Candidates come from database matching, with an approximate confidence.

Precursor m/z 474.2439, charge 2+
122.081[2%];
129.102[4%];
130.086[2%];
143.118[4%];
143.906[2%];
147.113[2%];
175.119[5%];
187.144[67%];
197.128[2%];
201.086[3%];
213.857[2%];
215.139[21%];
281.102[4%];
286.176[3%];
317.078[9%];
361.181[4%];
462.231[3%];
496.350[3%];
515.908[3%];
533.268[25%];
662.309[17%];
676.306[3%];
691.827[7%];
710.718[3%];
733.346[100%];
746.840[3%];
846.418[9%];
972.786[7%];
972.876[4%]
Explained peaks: y1+ +R at 175.119; y3+ +GE at 361.181; y4+ +T at 462.231; y5+ +A at 533.268; y6+ +E at 662.309; y7+ +A at 733.346; b2+ +TL at 215.139; b3+ +A at 286.176; b2-H2O+ at 197.128; a2+ at 187.144; int. AE at 201.086
Peptide call: TLAEATGER (confidence 99%)
Molecular formula: C38H66N12O16
Theoretical neutral mass: 946.4720 Da
Precursor error: +1.3 ppm
Share of listed intensity explained: 78%
Protein match: Uncharacterized protein (SS50377_11142, V6LV66)
Observed mass: 946.473 Da
Order not shown by the fragments: T1-L2, G7-E8

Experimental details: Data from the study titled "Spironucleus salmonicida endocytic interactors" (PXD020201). The biological material was derived from Spironucleus salmonicida. Native anti-HA co-immunoprecipitation from wild-type and HA-CHC transgenic S. salmonicida trophozoites without cross-linking; SDS-PAGE, Instant blue staining, in-gel trypsin digestion; label-free LC-MS/MS on Orbitrap Fusion Lumos; Scaffold spectral-count filtering. Sample details: extract: native anti-HA co-immunoprecipitation eluate. Digest: trypsin. Source instrument: Orbitrap Fusion Lumos.